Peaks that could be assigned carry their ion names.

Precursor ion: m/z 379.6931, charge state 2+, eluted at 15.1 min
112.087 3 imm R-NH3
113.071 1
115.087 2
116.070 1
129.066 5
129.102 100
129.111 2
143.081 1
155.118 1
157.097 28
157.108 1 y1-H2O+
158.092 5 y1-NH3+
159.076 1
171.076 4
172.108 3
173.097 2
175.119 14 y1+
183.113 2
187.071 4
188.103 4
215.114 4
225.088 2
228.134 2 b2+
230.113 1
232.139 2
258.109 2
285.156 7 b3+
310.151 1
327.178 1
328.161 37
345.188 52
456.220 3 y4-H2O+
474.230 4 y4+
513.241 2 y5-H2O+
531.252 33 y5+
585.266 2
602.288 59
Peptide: VQGPDSR
Confidence: leaning
Observed mass: 757.372 Da

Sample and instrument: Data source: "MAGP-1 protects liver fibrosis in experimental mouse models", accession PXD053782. Sample species: Mus musculus. Experimental condition: material: liver extracellular matrix scaffold; genotype: wild type (Mfap2+/+ littermate); treatment: carbon tetrachloride (CCl4) injection; time: 8 weeks of CCl4; extract: decellularized insoluble matrix, in-solution digest. Digestion enzyme: trypsin. Mass spectrometer LTQ Orbitrap Elite, fragmentation HCD.